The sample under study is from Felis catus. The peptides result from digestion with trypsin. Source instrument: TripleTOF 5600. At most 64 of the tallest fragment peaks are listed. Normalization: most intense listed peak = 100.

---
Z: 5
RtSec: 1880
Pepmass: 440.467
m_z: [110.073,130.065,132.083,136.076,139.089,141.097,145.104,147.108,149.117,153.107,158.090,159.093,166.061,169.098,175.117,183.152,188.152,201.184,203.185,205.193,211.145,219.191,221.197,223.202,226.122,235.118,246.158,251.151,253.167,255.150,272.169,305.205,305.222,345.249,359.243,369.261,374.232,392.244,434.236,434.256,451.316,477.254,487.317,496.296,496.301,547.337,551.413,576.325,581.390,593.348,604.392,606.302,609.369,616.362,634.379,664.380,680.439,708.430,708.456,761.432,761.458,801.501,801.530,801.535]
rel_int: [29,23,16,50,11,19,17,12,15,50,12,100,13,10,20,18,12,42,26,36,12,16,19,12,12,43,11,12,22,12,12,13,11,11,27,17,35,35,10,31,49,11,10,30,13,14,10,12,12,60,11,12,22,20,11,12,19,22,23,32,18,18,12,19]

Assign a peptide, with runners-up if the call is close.
- (itraq8)-SIVIRPLEPQPAPHLAR (99%)

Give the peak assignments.
110.073	immonium H
158.090	y1-NH3
175.117	y1
246.158	y2
359.243	y3
369.261	internal VIR
392.244	b1
487.317	b2-H2O
496.301	y4
576.325	y5-NH3
593.348	y5
604.392	b3
664.380	y6
761.432	y7

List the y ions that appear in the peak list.
y1, y2, y3, y4, y5, y6 and y7.